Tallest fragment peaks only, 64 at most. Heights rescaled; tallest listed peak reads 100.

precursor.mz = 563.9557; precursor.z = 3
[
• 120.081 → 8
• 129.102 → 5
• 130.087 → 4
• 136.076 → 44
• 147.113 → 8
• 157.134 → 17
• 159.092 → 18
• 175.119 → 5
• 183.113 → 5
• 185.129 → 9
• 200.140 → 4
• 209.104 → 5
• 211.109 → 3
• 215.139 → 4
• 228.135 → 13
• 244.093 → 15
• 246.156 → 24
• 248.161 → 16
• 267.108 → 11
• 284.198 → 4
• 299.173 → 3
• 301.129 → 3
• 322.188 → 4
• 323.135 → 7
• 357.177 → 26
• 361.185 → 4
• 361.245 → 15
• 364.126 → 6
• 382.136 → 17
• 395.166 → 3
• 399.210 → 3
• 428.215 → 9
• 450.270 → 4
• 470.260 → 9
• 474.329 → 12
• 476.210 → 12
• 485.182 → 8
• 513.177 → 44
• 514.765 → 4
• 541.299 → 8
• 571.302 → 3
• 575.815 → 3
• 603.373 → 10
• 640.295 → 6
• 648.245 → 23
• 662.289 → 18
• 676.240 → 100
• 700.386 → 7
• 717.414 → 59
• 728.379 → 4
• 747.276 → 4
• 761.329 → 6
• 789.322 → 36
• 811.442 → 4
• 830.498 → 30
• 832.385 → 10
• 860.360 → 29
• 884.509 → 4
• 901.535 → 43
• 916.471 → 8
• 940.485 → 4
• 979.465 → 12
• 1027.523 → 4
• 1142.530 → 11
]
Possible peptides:
#1 HEDMYIAINELLTK | 0.99
PTMs: none
Elemental formula: C75H120N18O24S
Intensity explained: 75%
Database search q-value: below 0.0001
From protein: Ribosome-associated translation inhibitor RaiA (raiA, A0A6L9JQZ1)
Precursor neutral mass: 1688.845 Da
What each peak is: 129.10 -> y1-H2O, 130.09 -> y1-NH3, 136.08 -> immonium Y, 147.11 -> y1, 157.13 -> internal IA-CO, 185.13 -> internal IA, 200.14 -> internal IN-CO, 215.14 -> internal LT, 228.14 -> internal IN, 244.09 -> internal NE, 248.16 -> y2, 267.11 -> b2, 299.17 -> internal AIN, 357.18 -> internal INE, 361.25 -> y3, 364.13 -> b3-H2O, 382.14 -> b3, 395.17 -> b6^2, 428.22 -> internal AINE, 470.26 -> internal INEL, 474.33 -> y4, 485.18 -> a4, 513.18 -> b4, 603.37 -> y5, 648.25 -> a5, 676.24 -> b5, 700.39 -> y6-NH3, 717.41 -> y6, 761.33 -> a6, 789.32 -> b6, 830.50 -> y7, 860.36 -> b7, 884.51 -> y8-NH3, 901.54 -> y8

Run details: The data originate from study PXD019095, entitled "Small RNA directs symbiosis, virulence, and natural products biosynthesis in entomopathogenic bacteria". This sample is of Photorhabdus laumondii origin. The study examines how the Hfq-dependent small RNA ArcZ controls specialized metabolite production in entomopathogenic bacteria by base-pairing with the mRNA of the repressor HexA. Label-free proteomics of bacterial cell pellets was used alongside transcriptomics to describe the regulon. Protease for the digest: trypsin. The peptides were measured on Q Exactive.